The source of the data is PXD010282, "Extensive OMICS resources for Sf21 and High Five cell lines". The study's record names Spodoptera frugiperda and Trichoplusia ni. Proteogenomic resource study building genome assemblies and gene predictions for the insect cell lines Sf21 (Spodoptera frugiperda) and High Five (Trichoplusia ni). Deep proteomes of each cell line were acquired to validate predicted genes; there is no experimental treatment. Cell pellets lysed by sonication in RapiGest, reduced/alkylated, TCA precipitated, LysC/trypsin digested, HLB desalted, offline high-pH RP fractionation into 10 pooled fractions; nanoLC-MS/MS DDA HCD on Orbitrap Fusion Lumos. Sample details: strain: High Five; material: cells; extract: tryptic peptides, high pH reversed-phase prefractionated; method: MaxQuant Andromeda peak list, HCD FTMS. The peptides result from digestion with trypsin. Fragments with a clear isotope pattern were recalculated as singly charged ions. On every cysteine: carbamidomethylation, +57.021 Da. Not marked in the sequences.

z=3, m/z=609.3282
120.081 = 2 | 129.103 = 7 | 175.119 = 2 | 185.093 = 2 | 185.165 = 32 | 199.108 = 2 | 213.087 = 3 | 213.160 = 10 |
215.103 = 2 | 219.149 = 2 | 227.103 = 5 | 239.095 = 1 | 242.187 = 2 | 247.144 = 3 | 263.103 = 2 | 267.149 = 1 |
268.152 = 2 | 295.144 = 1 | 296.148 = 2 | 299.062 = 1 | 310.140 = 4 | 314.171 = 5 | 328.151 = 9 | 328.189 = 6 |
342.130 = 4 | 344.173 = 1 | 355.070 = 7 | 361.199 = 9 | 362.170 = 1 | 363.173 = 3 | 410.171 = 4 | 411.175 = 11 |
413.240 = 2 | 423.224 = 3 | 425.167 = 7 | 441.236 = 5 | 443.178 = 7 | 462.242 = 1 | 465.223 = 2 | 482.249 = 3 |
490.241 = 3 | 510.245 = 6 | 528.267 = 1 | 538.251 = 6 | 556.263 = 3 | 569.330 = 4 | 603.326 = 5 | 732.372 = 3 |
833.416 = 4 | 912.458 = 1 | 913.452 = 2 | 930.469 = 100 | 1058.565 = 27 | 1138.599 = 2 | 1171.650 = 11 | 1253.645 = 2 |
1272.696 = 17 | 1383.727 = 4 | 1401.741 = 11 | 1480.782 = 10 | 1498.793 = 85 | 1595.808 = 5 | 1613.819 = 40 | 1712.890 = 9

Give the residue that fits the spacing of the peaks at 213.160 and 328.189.
The match is aspartate (D): gap 115.029, residue mass 115.027.

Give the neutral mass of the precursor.
A neutral mass of 1824.963 Da follows from (m/z − 1.00728) × 3.

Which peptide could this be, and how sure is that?
LVDPETLKPTEIEWR
Match probability: 99%

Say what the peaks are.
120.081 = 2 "unknown" | 129.103 = 7 "unknown" | 175.119 = 2 "y1" | 185.093 = 2 "int DP-CO" | 185.165 = 32 "a2" | 199.108 = 2 "int PT" | 213.087 = 3 "int DP" | 213.160 = 10 "b2" |
215.103 = 2 "int VD" | 219.149 = 2 "unknown" | 227.103 = 5 "int PE" | 239.095 = 1 "unknown" | 242.187 = 2 "int LK" | 247.144 = 3 "unknown" | 263.103 = 2 "unknown" | 267.149 = 1 "unknown" |
268.152 = 2 "unknown" | 295.144 = 1 "unknown" | 296.148 = 2 "unknown" | 299.062 = 1 "unknown" | 310.140 = 4 "int PET-H2O" | 314.171 = 5 "unknown" | 328.151 = 9 "int PET" | 328.189 = 6 "b3" |
342.130 = 4 "int DPE" | 344.173 = 1 "y2-NH3" | 355.070 = 7 "unknown" | 361.199 = 9 "y2" | 362.170 = 1 "unknown" | 363.173 = 3 "unknown" | 410.171 = 4 "unknown" | 411.175 = 11 "unknown" |
413.240 = 2 "unknown" | 423.224 = 3 "unknown" | 425.167 = 7 "unknown" | 441.236 = 5 "int PETL" | 443.178 = 7 "int DPET" | 462.242 = 1 "unknown" | 465.223 = 2 "unknown" | 482.249 = 3 "unknown" |
490.241 = 3 "y3" | 510.245 = 6 "unknown" | 528.267 = 1 "unknown" | 538.251 = 6 "unknown" | 556.263 = 3 "unknown" | 569.330 = 4 "int PETLK" | 603.326 = 5 "y4" | 732.372 = 3 "y5" |
833.416 = 4 "y6" | 912.458 = 1 "y7-H2O" | 913.452 = 2 "unknown" | 930.469 = 100 "y7" | 1058.565 = 27 "y8" | 1138.599 = 2 "unknown" | 1171.650 = 11 "y9" | 1253.645 = 2 "unknown" |
1272.696 = 17 "y10" | 1383.727 = 4 "y11-H2O" | 1401.741 = 11 "y11" | 1480.782 = 10 "y12-H2O" | 1498.793 = 85 "y12" | 1595.808 = 5 "y13-H2O" | 1613.819 = 40 "y13" | 1712.890 = 9 "y14"

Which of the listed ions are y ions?
y1, y2, y3, y4, y5, y6, y7, y8, y9, y10, y11, y12, y13 and y14.

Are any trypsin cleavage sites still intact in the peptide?
Zero missed sites.

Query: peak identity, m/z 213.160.
The peak at m/z 213.160 is the ion b2, which here means the first 2 residues (LV), charge 1+.

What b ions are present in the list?
b2 and b3.